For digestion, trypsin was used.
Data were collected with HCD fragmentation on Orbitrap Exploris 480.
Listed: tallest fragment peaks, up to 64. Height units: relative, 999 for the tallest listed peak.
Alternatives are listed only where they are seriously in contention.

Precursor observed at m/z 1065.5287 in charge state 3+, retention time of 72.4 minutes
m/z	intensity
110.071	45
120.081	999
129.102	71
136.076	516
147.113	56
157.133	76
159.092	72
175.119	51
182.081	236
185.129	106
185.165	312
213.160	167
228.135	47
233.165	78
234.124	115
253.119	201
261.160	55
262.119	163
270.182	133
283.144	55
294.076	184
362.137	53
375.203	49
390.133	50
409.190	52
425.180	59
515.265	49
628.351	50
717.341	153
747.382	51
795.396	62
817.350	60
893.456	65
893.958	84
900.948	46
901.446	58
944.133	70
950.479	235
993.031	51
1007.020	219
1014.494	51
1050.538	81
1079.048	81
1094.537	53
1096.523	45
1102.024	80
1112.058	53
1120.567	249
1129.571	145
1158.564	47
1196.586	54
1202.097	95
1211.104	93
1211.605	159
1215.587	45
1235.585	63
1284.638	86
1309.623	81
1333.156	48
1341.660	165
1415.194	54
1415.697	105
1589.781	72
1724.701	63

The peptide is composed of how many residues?
Its length is 30 residues.

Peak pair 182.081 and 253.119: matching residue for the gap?
Spacing 71.038 -> alanine (A), residue mass 71.037.

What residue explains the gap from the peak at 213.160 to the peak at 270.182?
The residue matching the gap of 57.022 is glycine (G), residue mass 57.021.

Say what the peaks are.
182.081 [y1] | 253.119 [y2] | 213.160 [b2] | 270.182 [b3] | 515.265 [b5] | 628.351 [b6] | 1094.537 [b11] | 1589.781 [b16] | 795.396 [b16^2+] | 893.456 [b18^2+] | 950.479 [b19^2+] | 1007.020 [b20^2+] | 1050.538 [b21^2+] | 1079.048 [b22^2+] | 1129.571 [b23^2+] | 1211.104 [b24^2+] | 1284.638 [b25^2+] | 1341.660 [b26^2+] | 1415.194 [b27^2+] | 1120.567 [b23-H2O^2+] | 1202.097 [b24-H2O^2+] | 1333.156 [b26-NH3^2+] | 185.165 [a2] | 157.133 [internal IA-CO] | 185.129 [internal IA] | 228.135 [internal NL] | 233.165 [internal FI-CO] | 234.124 [internal FN-CO] | 261.160 [internal FI] | 262.119 [internal FN] | 375.203 [internal NFI] | 409.190 [internal FNF] | 425.180 [internal YFN] | 110.071 [H immonium] | 120.081 [F immonium] | 136.076 [Y immonium] | 893.958 [b18^2+ isotope] | 1211.605 [b24^2+ isotope] | 1415.697 [b27^2+ isotope]

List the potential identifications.
VLGMNLSQGGHLTHGSPVNISGTYFNFIAY - 99%

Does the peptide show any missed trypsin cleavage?
Missed cleavages: none.